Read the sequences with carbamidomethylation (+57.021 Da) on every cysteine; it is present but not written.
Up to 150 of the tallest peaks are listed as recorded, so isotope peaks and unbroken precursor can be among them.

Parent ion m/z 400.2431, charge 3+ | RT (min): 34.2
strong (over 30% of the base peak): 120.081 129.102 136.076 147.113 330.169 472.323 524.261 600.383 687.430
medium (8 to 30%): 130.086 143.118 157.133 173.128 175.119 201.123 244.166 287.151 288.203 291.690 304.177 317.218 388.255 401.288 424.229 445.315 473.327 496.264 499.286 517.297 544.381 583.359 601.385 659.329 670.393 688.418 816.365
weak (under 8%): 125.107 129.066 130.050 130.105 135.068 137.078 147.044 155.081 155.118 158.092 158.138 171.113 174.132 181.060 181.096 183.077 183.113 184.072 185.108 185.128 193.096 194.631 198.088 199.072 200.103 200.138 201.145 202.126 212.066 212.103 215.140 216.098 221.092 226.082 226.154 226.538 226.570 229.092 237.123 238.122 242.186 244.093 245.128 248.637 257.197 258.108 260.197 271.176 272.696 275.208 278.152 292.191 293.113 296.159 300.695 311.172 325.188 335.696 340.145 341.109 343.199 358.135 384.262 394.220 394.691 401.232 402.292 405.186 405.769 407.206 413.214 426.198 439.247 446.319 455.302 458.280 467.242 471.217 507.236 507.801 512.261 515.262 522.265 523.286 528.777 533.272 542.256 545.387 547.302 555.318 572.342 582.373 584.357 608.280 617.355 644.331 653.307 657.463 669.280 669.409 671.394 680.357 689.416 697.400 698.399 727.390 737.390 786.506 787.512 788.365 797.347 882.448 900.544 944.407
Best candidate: ALNNEIVGLKK
Probability: 90%
Modifications: none; Formula: C53H95N15O16; Monoisotopic mass: 1197.7081 Da; Mass error: -0.5 ppm; From protein: S-layer protein (Ferpe_1133, H9UCJ1); Protein positions: 317-327; Organism: Fervidobacterium pennivorans; Measured neutral mass: 1197.707 Da; Specificity: one end was not made by the enzyme
What each peak is:
ion	m/z
y1	147.113
y2	275.208
y4	445.315
y5	544.381
y5^2	272.696
y6	657.463
y7	786.506
y8	900.544
y9^2	507.801
b2	185.128
b4	413.214
b5	542.256
y1-H2O	129.102
y1-NH3	130.086
y2-H2O	257.197
y9-NH3^2	499.286
b7-NH3	737.390
a2	157.133
a3	271.176
y1-H2O iso1	130.105
a2 iso1	158.138
y4 iso1	446.319
y5 iso1	545.387
y7 iso1	787.512

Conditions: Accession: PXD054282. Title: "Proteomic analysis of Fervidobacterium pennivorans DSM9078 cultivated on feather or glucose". Origin (species): Fervidobacterium pennivorans DSM 9078. Sample details: strain: DSM 9078; genome: CP003260. Digestion of the proteins employed trypsin. Run on Orbitrap Exploris 480.